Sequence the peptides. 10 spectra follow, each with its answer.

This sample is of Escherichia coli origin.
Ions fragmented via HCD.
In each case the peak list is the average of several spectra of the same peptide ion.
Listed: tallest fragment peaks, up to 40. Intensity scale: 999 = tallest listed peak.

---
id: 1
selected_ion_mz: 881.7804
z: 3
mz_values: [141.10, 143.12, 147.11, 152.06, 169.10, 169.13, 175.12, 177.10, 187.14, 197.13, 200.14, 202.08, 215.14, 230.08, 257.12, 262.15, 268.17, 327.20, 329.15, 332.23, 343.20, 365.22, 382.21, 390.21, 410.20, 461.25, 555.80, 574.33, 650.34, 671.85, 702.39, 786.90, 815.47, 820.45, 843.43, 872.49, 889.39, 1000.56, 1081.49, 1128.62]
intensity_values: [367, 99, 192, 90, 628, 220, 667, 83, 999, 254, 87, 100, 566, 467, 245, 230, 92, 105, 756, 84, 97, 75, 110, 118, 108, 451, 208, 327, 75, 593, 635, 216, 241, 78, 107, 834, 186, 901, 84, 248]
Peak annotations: TL-CO internal = 187.14; y9 = 1000.56; y8 = 872.49; y1 = 175.12; y6 = 702.39; TL internal = 215.14; ND internal = 230.08; y4 = 461.25; y5 = 574.33; TL-H2O internal = 197.13; y10 = 1128.62; QQ internal = 257.12; y7 = 815.47; y2 = 262.15; y10-H2O^2+ = 555.80; y3 = 390.21; b2 = 202.08; TLQ internal = 343.20
Putative peptide: SNM[Oxidation]NPRDINDKTLQQGIQLAQSR
Match probability: 98%
Chemical formula: C107H183N37O39S

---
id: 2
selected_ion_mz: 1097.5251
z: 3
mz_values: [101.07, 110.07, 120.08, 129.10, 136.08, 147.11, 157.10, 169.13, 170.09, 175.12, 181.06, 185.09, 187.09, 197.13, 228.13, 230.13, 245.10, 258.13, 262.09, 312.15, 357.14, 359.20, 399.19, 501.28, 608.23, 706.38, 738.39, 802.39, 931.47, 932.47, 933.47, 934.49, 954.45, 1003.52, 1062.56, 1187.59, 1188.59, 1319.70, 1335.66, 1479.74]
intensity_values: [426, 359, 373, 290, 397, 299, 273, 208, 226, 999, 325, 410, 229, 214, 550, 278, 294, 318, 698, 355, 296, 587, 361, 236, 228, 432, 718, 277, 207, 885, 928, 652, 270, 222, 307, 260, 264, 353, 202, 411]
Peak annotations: y1 = 175.12; y8 = 934.49; y3 = 359.20; y4-NH3^2+ = 228.13; y6 = 706.38; immonium Q = 101.07; y13 = 1479.74; immonium Y = 136.08; immonium F = 120.08; y12 = 1319.70; y9 = 1062.56
Putative peptide: IEFTLYDC[Carbamidomethyl]LDRAWQC[Carbamidomethyl]GTVQLDFSLPSR
Match probability: 90%
Chemical formula: C146H220N38O45S2 | Organism: Escherichia coli

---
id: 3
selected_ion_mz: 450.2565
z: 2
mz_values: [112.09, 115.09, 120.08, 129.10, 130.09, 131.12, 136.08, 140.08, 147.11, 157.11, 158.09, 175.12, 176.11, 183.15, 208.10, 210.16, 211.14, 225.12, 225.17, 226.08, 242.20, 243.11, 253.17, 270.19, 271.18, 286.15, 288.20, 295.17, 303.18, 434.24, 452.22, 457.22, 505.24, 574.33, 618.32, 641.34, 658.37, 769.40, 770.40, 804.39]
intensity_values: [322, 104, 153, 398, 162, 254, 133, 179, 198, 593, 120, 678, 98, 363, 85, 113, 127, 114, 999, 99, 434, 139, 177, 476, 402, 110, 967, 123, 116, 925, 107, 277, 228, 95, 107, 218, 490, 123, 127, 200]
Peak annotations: y1 = 175.12; y1-H2O = 157.11; y5 = 658.37; immonium R-NH3 = 112.09; y5-NH3 = 641.34; y6-NH3 = 769.40; y1-NH3 = 158.09; y2 = 303.18; b2-NH3 = 225.12; y2-NH3 = 286.15
Putative peptide: LQNQLQR
Match probability: 85%
Close rivals: anything else, 15%
Chemical formula: C37H66N14O12

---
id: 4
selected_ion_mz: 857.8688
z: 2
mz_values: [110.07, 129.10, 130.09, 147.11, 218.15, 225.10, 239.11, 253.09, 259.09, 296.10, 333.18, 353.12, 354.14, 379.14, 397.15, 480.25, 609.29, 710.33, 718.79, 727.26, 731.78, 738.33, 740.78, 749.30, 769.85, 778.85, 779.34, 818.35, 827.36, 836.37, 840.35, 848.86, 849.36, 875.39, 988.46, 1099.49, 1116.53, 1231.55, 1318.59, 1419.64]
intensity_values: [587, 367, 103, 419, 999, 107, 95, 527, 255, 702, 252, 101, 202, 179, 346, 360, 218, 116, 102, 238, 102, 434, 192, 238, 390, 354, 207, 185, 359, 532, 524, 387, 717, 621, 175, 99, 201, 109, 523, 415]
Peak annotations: y2 = 218.15; parent-NH3^2+ = 849.36; b2 = 296.10; y7 = 875.39; immonium H = 110.07; b7 = 840.35; y11 = 1318.59; y6 = 738.33; y1 = 147.11; y12 = 1419.64; y13-H2O^2+ = 769.85; parent-H2O^2+ = 848.86; y1-H2O = 129.10; y4 = 480.25; y13^2+ = 778.85; b3 = 397.15; EE internal = 259.09; y3 = 333.18; b6 = 727.26; b12^2+ = 749.30; y5 = 609.29; y13^2+ isotope = 779.34; y9 = 1116.53; b12-NH3^2+ = 740.78; b3-H2O = 379.14; y12^2+ = 710.33; y10 = 1231.55; y1-NH3 = 130.09; HT internal = 239.11
Putative peptide: [Carbamyl]-DHTSDQLHEEFDAK
Match probability: 99%
Chemical formula: C71H103N21O29 | Organism: Escherichia coli

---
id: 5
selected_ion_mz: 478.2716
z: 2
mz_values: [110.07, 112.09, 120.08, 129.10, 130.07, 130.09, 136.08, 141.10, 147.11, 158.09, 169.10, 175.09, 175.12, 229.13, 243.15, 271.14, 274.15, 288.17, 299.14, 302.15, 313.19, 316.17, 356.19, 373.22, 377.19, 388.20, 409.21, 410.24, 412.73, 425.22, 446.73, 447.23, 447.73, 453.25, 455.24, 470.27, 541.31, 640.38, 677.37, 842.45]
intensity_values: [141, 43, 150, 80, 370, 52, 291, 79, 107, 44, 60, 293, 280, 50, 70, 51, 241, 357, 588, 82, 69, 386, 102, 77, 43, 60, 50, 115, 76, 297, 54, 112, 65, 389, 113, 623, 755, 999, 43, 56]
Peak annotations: y6 = 640.38; y5 = 541.31; y4 = 470.27; y4-NH3 = 453.25; b2 = 316.17; a2 = 288.17; y1 = 175.12; W[Oxidation]V-CO internal = 274.15; y3-NH3 = 356.19; W[Oxidation]V internal = 302.15; AP-CO internal = 141.10; y3 = 373.22; y7-H2O^2+ = 412.73; AP internal = 169.10; y7 = 842.45; y1-NH3 = 158.09; immonium R-NH3 = 112.09
Putative peptide: LW[Oxidation]VAPPTR
Match probability: 99%
Chemical formula: C45H70N12O11 | Organism: Escherichia coli

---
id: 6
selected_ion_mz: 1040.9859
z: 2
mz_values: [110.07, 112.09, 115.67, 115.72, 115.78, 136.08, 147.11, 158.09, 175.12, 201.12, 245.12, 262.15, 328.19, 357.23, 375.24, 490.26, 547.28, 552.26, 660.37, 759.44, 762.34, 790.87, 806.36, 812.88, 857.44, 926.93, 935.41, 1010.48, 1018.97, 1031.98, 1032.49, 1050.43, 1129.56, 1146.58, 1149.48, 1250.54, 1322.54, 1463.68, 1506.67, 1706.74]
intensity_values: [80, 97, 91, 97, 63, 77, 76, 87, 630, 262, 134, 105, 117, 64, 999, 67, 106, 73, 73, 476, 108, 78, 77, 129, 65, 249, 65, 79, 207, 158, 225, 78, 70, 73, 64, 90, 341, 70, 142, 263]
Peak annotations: y3 = 375.24; y1 = 175.12; y7 = 759.44; b12 = 1322.54; b16 = 1706.74; a2 = 201.12; y17^2+ = 926.93; parent-H2O^2+ isotope = 1032.49; parent-H2O^2+ = 1031.98; y14-NH3 = 1506.67; y2-NH3 = 245.12; y15^2+ = 812.88; b3 = 328.19; y5 = 547.28; y2 = 262.15; immonium R-NH3 = 112.09; y1-NH3 = 158.09; b7 = 806.36; y11 = 1146.58; y6 = 660.37; y4 = 490.26; y8-NH3 = 857.44; y3-H2O = 357.23
Putative peptide: VEVETPEENTGDVIGDLSR, carrying a sodium ion in place of a proton (+21.982 Da) at an undetermined site
Match probability: 99%
Organism: Escherichia coli

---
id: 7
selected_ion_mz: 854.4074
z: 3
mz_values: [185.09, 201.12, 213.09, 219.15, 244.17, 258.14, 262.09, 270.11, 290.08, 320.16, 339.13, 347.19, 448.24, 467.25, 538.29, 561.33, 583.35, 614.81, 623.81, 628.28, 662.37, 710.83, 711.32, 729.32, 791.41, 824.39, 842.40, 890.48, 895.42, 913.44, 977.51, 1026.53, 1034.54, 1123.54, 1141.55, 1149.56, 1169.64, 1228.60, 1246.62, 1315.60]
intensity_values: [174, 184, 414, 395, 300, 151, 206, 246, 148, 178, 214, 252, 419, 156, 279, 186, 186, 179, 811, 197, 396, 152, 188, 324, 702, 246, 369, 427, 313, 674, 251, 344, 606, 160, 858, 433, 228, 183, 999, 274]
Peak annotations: y12 = 1246.62; b10 = 1141.55; y12^2+ = 623.81; y7 = 791.41; b8 = 913.44; y10 = 1034.54; y11 = 1149.56; y8 = 890.48; y4 = 448.24; PD internal = 213.09; y6 = 662.37; a2 = 219.15; b7 = 842.40; b9 = 1026.53; b6 = 729.32; b11 = 1315.60; y3 = 347.19; y9 = 977.51; PDG internal = 270.11; b7-H2O = 824.39; DC[Propionamide]-CO internal = 262.09; b5 = 628.28; y5 = 561.33; y12-H2O = 1228.60; y12-H2O^2+ = 614.81; PD-CO internal = 185.09; b10-H2O = 1123.54; y13^2+ = 710.83; y2-H2O = 258.14; DC[Propionamide] internal = 290.08
Putative peptide: FVDEHTLALDC[Propionamide]PDGSVETLTAEK
Match probability: 99%
Chemical formula: C110H173N27O41S | Organism: Escherichia coli

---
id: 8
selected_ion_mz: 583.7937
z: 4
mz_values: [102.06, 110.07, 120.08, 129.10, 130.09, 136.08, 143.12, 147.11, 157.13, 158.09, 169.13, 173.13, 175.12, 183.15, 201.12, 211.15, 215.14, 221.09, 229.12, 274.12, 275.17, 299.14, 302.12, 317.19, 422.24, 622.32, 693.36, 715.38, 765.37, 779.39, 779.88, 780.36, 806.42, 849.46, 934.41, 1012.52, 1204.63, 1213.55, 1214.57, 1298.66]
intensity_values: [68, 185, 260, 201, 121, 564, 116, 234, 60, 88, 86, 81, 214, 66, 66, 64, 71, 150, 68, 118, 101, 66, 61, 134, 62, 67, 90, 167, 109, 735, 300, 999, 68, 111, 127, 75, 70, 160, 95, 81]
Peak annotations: immonium Y = 136.08; immonium F = 120.08; y1 = 147.11; y1-H2O = 129.10; b2 = 221.09; y1-NH3 = 130.09; y9 = 849.46; y3 = 275.17; y7 = 693.36; y10 = 1012.52; immonium E = 102.06; y6 = 622.32; y2-NH3 = 201.12; y4 = 422.24
Putative peptide: YGILGVEM[Oxidation]EAAGIYGVAAEFGAK
Match probability: 90%
Chemical formula: C106H162N24O33S | Organism: Escherichia coli

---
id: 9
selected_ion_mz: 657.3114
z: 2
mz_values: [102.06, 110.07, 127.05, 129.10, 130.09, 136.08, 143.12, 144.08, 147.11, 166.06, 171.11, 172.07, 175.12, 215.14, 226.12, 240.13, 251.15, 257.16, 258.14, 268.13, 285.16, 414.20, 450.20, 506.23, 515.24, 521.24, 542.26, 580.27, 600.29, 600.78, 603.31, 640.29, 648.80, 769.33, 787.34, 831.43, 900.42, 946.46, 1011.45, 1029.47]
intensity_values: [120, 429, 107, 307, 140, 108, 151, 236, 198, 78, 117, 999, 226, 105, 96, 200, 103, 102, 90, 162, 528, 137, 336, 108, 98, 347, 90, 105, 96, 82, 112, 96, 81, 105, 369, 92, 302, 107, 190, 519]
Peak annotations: b2 = 172.07; b3 = 285.16; y8 = 1029.47; immonium H = 110.07; y6 = 787.34; y4 = 521.24; y3 = 450.20; y1-H2O = 129.10; y7 = 900.42; a2 = 144.08; y1 = 147.11; y8-H2O = 1011.45; b3-NH3 = 268.13; GI-CO internal = 143.12; y1-NH3 = 130.09; b4 = 414.20; immonium E = 102.06; GI internal = 171.11; y8-H2O^2+ = 506.23; y6-H2O = 769.33; a3 = 257.16; y8^2+ = 515.24; y10^2+ = 600.29; y5-H2O = 640.29; y2-H2O = 258.14; y10^2+ isotope = 600.78; parent-NH3^2+ = 648.80
Putative peptide: NGIEIEHAC[Propionamide]EK
Match probability: 99%
Chemical formula: C54H88N16O20S | Organism: Escherichia coli

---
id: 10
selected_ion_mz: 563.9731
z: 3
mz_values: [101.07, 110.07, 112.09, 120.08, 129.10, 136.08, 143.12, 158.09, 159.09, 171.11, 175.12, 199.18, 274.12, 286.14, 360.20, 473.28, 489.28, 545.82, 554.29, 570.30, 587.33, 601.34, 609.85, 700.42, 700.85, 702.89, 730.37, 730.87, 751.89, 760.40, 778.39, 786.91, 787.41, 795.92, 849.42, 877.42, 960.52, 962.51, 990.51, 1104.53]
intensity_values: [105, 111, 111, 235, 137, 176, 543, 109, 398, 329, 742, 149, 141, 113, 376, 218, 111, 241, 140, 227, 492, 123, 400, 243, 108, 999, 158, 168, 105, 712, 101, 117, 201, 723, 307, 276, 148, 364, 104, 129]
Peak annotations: y1 = 175.12; y14^2+ = 795.92; y13^2+ = 760.40; a2 = 143.12; y5 = 587.33; immonium W = 159.09; y3 = 360.20; a9 = 962.51; b2 = 171.11; a8 = 849.42; b8 = 877.42; y5-NH3 = 570.30; y4 = 473.28; y14-NH3^2+ = 787.41; y14-H2O^2+ = 786.91; immonium R-NH3 = 112.09; y1-NH3 = 158.09; y13-NH3^2+ = 751.89; immonium Q = 101.07; b9 = 990.51
Putative peptide: VADWQIAAILNIGQR with a sodium ion in place of a proton (+21.982 Da) (unlocalised)
Match probability: 99%
Organism: Escherichia coli